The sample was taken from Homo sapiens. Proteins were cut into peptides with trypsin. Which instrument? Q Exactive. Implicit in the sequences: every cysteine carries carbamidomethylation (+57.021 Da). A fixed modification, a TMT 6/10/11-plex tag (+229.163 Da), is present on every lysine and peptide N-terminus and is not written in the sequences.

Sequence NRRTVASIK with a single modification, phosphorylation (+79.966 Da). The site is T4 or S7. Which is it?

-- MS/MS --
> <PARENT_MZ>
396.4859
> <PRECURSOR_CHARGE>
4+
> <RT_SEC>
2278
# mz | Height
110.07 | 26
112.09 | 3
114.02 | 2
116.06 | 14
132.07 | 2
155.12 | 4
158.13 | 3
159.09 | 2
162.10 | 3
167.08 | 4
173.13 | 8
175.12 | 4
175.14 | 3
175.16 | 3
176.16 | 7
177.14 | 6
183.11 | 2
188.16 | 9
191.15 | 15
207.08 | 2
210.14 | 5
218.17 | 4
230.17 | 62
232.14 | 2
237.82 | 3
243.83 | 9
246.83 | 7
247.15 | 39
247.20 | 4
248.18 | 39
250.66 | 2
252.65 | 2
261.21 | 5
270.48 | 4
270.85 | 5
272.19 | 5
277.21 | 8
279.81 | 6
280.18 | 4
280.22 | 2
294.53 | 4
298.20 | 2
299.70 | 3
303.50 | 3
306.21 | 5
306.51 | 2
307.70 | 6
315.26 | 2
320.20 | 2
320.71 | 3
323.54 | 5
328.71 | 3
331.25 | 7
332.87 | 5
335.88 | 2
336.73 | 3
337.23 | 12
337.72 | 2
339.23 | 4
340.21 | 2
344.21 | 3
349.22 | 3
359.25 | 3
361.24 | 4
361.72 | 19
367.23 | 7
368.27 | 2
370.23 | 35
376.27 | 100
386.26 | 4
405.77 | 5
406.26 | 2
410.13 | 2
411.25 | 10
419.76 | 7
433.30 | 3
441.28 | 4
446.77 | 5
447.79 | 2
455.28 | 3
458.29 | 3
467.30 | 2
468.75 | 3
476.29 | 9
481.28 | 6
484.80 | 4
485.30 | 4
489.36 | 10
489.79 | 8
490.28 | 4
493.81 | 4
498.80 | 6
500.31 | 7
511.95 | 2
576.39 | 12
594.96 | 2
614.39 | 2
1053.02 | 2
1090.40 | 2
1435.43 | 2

The modified site is T4, giving NRRT(ph)VASIK. Judged by b4 3+ at 279.81, b5 2+ at 468.75 and y3 at 576.39, the fit is to T4 and not to S7.

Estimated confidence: 99%
Assigned peaks: 112.09 is imm(R-NH3), 230.17 is whole tag, 250.66 is b2 2+, 279.81 is b4 3+, 320.20 is b3-NH3 2+, 328.71 is b3 2+, 344.21 is b1, 359.25 is y1-NH3, 370.23 is b4-H3PO4 2+, 376.27 is y1, 419.76 is b5-H3PO4 2+, 455.28 is b6-H3PO4 2+, 468.75 is b5 2+, 489.36 is y2, 498.80 is b7-H3PO4 2+, 500.31 is b2, 576.39 is y3